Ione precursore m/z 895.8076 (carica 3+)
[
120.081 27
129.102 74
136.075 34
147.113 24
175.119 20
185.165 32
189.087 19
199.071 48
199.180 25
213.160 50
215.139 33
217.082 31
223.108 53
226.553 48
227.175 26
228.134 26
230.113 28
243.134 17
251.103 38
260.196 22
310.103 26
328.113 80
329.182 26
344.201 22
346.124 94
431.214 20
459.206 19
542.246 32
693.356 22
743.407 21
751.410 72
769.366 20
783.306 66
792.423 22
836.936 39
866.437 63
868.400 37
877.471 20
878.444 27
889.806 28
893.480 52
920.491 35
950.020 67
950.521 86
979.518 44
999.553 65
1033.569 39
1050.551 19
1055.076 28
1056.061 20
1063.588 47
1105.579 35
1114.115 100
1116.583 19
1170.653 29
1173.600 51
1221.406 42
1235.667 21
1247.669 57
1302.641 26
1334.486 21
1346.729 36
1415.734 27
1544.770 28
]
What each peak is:
- 147.113: y1 +K
- 751.410: y6
- 866.437: y7 +D
- 979.518: y8 +I
- 1116.583: y9 +H
- 1173.600: y10 +G
- 1302.641: y11 +E
- 1415.734: y12 +L
- 1544.770: y13 +E
- 836.936: y14++ +K
- 893.480: y15++ +L
- 950.020: y16++ +I
- 999.553: y17++ +V
- 1063.588: y18++ +Q
- 1114.115: y19++ +T
- 1170.653: y20++ +I
- 217.082: b2 +ES
- 346.124: b3 +E
- 459.206: b4 +I
- 129.102: y1-H2O
- 1055.076: y18-NH3++
- 199.071: b2-H2O
- 328.113: b3-H2O
- 542.246: b5-H2O
- 769.366: b7-H2O
- 189.087: a2
- 431.214: a4
- 889.806: precursor-H2O+++
- 185.165: int(VI-CO)
- 199.180: int(IL-CO)
- 213.160: int(VI)
- 215.139: int(IT)
- 227.175: int(IL)
- 228.134: int(QV)
- 230.113: int(TQ)
- 243.134: int(EI)
- 329.182: int(TQV)
- 136.075: Y immonium
- 950.521: y16++ isotope
Peptide call: ESEITQVILKELEGHIDGYRIDK (99%)
Modified residues: none; Calculated mass: 2684.4021 Da; Precursor error: -0.4 ppm; Share of listed intensity explained: 67%; Cleavages seen: 17 of 22; From protein: Peptidase family protein (Ferpe_1936, H9UEP2); Residues: 19-41

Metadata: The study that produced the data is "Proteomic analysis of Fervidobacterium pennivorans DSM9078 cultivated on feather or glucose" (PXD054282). Sample from Fervidobacterium pennivorans DSM 9078. Sample conditions: strain: DSM 9078; genome: CP003260. Enzyme used for proteolysis: trypsin. MS used: Orbitrap Exploris 480.